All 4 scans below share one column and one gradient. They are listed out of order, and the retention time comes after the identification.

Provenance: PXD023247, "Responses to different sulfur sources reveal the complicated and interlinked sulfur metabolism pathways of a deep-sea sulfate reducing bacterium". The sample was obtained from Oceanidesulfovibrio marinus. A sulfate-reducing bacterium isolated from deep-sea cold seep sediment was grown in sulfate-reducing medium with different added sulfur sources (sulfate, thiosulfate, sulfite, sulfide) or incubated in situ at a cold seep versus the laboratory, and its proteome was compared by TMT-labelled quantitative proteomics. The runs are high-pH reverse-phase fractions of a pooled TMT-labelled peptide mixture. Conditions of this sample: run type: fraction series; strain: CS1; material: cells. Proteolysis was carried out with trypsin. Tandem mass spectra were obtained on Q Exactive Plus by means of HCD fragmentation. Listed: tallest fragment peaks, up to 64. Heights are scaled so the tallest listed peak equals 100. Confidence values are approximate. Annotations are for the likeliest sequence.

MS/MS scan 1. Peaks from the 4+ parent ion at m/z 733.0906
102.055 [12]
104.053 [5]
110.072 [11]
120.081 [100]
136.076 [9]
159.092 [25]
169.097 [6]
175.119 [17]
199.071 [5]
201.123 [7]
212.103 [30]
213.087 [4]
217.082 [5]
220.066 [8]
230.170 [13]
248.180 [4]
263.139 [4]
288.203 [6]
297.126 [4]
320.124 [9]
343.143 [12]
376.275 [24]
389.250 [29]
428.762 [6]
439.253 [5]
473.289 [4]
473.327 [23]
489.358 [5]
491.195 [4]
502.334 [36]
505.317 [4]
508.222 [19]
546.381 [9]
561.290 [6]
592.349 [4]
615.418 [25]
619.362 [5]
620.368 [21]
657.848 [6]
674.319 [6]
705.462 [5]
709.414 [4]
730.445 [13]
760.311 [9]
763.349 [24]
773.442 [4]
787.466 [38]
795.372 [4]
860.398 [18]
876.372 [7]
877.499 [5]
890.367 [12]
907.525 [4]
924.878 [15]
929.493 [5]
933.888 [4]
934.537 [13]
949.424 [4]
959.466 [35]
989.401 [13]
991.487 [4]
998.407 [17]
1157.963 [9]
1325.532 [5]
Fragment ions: y1 = 175.12, y2 = 288.20, y3 = 389.25, y4 = 502.33, y5 = 615.42, y6 = 730.45, y7 = 787.47, y8 = 934.54, b3 = 561.29, b5 = 763.35, b6 = 949.42, b9 = 1325.53, b11 2+ = 760.31, b13 2+ = 890.37, b14 2+ = 933.89, b15 2+ = 998.41, b18 2+ = 1157.96, b14-H2O 2+ = 924.88, b15-H2O 2+ = 989.40, int ES-H2O = 199.07, int ES = 217.08, int FGD = 320.12, immonium E = 102.06, immonium M = 104.05, immonium H = 110.07, immonium F = 120.08, immonium Y = 136.08, immonium W = 159.09, tag ion = 230.17
Proposed peptides: {"[TMT6plex]-AMESDWTC[Carbamidomethyl]DHGPYSEFGDLLTLR": "almost certain"}
Elution time: 52.4 minutes

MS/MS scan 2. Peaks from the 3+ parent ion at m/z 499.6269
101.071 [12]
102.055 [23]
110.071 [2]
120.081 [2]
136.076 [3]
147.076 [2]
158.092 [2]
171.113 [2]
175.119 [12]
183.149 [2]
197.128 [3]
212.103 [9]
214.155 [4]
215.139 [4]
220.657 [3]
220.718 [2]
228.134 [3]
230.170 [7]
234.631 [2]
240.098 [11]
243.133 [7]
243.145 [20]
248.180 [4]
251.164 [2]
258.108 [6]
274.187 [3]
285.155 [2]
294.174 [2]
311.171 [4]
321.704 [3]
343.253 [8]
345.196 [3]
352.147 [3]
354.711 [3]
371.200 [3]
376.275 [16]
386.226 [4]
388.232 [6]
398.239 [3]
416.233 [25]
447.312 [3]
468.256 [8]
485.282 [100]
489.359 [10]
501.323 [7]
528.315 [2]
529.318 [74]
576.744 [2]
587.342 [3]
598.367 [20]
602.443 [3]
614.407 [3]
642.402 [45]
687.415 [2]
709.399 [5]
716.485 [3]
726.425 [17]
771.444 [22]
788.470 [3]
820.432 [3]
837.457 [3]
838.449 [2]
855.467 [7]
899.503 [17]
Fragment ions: y1 = 175.12, y2 = 274.19, y3 = 388.23, y4 = 485.28, y4 2+ = 243.15, y5 = 598.37, y6 = 726.43, y7 = 855.47, b1 = 345.20, b2 = 416.23, b3 = 529.32, b4 = 642.40, b5 = 771.44, b6 = 899.50, y1-NH3 = 158.09, y3-NH3 = 371.20, y4-NH3 = 468.26, y4-NH3 2+ = 234.63, y6-NH3 = 709.40, y7-H2O = 837.46, a3 = 501.32, a4 = 614.41, int PN = 212.10, int LE-CO = 215.14, int EQ-H2O = 240.10, int LE = 243.13, int EQ = 258.11, int PNV = 311.17, immonium Q = 101.07, immonium E = 102.06, tag ion = 230.17
Proposed peptides: {"[TMT6plex]-DAILEQLPNVR": "almost certain"}
Elution time: 41.1 minutes

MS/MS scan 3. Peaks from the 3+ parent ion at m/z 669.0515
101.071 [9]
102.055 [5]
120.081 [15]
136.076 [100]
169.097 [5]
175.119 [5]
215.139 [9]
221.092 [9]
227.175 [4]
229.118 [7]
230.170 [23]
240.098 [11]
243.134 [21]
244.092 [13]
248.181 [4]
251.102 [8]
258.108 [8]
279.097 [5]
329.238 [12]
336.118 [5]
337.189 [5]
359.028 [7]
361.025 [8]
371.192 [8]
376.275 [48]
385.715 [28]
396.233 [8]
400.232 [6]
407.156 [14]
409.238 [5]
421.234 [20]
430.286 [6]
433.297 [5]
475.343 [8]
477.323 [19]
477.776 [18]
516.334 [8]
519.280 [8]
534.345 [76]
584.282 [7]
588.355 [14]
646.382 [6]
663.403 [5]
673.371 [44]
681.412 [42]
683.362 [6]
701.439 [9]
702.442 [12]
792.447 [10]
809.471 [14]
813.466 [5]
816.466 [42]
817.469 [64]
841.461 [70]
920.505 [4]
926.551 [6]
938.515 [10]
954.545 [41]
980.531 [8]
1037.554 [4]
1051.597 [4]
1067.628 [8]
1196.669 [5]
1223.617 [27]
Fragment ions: y1 = 376.28, y2 = 477.32, y3 = 534.35, y4 = 681.41, y5 = 809.47, y6 = 938.52, y7 = 1051.60, b1 = 329.24, b2 = 430.29, b4 = 673.37, b6 = 841.46, b7 = 954.55, b8 = 1067.63, b9 = 1196.67, y3-H2O = 516.33, y4-H2O = 663.40, y5-NH3 = 792.45, y5-H2O 2+ = 396.23, y6-H2O = 920.51, a6 = 813.47, a7 = 926.55, int PA = 169.10, int LE-CO = 215.14, int IL = 227.18, int EQ-H2O = 240.10, int LE = 243.13, int QD = 244.09, int EQ = 258.11, int LEQ = 371.19, immonium Q = 101.07, immonium E = 102.06, immonium F = 120.08, tag ion = 230.17
Proposed peptides: {"[TMT6plex]-VTQDPAILEQFGTK[TMT6plex]": "almost certain"}
Elution time: 45.7 minutes

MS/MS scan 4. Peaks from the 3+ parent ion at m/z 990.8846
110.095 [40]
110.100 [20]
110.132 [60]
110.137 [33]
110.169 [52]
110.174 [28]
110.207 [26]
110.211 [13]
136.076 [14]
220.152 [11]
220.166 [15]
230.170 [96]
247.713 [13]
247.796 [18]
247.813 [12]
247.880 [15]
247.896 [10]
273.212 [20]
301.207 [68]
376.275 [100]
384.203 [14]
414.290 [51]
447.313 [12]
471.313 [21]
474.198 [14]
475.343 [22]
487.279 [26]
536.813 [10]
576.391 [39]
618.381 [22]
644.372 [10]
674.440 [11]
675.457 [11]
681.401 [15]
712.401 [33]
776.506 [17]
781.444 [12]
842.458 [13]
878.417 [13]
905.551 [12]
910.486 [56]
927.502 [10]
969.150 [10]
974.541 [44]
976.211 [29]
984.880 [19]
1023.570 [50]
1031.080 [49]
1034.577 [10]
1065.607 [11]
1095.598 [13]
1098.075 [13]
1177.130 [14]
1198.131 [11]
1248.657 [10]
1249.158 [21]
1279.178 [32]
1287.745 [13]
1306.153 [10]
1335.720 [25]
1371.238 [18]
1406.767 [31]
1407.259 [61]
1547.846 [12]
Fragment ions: y1 = 376.28, y2 = 475.34, y3 = 576.39, y4 = 675.46, y5 = 776.51, y6 = 905.55, y10 = 1287.75, y10 2+ = 644.37, y12 = 1547.85, y15 2+ = 974.54, y16 2+ = 1031.08, y17 2+ = 1095.60, y18 2+ = 1177.13, y20 2+ = 1279.18, y21 2+ = 1335.72, b1 = 301.21, b2 = 414.29, b3 = 471.31, b4 = 618.38, b5 = 781.44, b6 = 910.49, b7 = 1023.57, b10 2+ = 712.40, b12 2+ = 842.46, b17 2+ = 1098.08, b19 2+ = 1198.13, b20 2+ = 1248.66, b10-NH3 = 1406.77, a1 = 273.21, parent-H2O 3+ = 984.88, immonium Y = 136.08, tag ion = 230.17, b20 2+ isotope = 1249.16
Proposed peptides: {"[TMT6plex]-ALGFYEIPFRPYPGVEETVTVK[TMT6plex]": "almost certain"}
Elution time: 54.1 minutes